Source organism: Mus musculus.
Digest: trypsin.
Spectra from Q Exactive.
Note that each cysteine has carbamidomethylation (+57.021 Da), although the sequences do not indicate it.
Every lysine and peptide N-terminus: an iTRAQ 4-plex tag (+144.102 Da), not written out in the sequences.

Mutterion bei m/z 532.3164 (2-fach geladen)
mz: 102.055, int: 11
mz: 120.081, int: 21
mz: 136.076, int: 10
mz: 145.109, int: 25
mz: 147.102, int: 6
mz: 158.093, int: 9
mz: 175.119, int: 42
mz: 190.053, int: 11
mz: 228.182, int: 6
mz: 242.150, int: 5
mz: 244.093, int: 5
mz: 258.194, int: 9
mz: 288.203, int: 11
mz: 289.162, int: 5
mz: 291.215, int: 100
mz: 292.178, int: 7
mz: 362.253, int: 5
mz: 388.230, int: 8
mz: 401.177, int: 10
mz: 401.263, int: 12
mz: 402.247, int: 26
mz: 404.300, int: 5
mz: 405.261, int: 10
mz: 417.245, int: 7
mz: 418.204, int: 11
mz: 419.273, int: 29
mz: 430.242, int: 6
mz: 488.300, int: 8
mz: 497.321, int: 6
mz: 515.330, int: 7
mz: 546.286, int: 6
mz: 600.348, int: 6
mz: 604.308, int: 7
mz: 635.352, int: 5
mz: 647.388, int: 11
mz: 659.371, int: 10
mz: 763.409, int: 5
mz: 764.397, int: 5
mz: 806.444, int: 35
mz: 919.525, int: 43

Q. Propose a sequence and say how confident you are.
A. LFLEIER
Match confidence: 0.98
Other possibilities: none found

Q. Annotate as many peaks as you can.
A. {"175.119": "y1", "417.245": "y3", "546.286": "y4", "659.371": "y5", "806.444": "y6", "258.194": "b1", "405.261": "b2", "647.388": "b4", "158.093": "y1-NH3", "102.055": "immonium E", "120.081": "immonium F", "145.109": "cleaved tag"}

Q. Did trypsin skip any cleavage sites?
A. No site was missed.